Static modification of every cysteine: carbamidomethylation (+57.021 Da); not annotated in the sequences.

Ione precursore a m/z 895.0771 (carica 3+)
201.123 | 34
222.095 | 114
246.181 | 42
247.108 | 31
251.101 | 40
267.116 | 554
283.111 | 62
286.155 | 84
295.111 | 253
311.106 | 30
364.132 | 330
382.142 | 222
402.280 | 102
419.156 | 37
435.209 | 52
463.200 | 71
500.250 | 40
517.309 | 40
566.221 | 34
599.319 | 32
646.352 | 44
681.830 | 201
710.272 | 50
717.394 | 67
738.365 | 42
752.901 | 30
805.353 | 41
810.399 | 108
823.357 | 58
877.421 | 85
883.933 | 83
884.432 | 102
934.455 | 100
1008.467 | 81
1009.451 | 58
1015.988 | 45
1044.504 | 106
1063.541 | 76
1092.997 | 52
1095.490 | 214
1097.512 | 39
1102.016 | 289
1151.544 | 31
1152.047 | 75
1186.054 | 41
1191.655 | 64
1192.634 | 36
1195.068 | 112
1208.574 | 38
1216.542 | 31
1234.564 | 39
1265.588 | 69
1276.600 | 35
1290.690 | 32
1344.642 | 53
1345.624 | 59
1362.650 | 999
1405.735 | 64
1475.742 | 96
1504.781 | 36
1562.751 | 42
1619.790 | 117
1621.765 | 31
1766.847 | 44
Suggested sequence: MYSVN[Deamidated]GYTFGSLPGLSMCAEDRVK (99%)
Chemical formula: C116H179N29O38S3
Theoretical neutral mass: 2682.2128 Da
Matched intensity: 82%
Bond coverage: 22 of 23
Observed mass: 2682.209 Da
Explained peaks:
int. SL: 201.123
y2: 246.181
int. YS: 251.101
a2: 267.116
b2: 295.111
b3-18: 364.132
b3: 382.142
y3: 402.280
b4-18: 463.200
int. EDRV: 500.250
y4: 517.309
y5: 646.352
y12(2+): 681.830
y6: 717.394
y13(2+): 738.365
y15(2+): 810.399
y7: 877.421
y16(2+): 883.933
y16(2+) isotope: 884.432
y17(2+): 934.455
y8: 1008.467
y18(2+): 1015.988
y19(2+): 1044.504
y20-18(2+): 1092.997
y9: 1095.490
y20(2+): 1102.016
y21(2+): 1151.544
y21(2+) isotope: 1152.047
y22-18(2+): 1186.054
y22(2+): 1195.068
y10: 1208.574
y11: 1265.588
y23(2+): 1276.600
y12-18: 1344.642
y12-17: 1345.624
y12: 1362.650
y13: 1475.742
y14: 1562.751
y15: 1619.790
y16: 1766.847

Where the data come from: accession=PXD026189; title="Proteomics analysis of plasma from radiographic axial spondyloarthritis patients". Sample origin: Homo sapiens. The sample: material: depleted plasma; time: baseline; treatment: none (pre-treatment); clinical group: axial spondyloarthritis, responder. Proteins were proteolysed with trypsin. The peptides were measured on Q Exactive HF.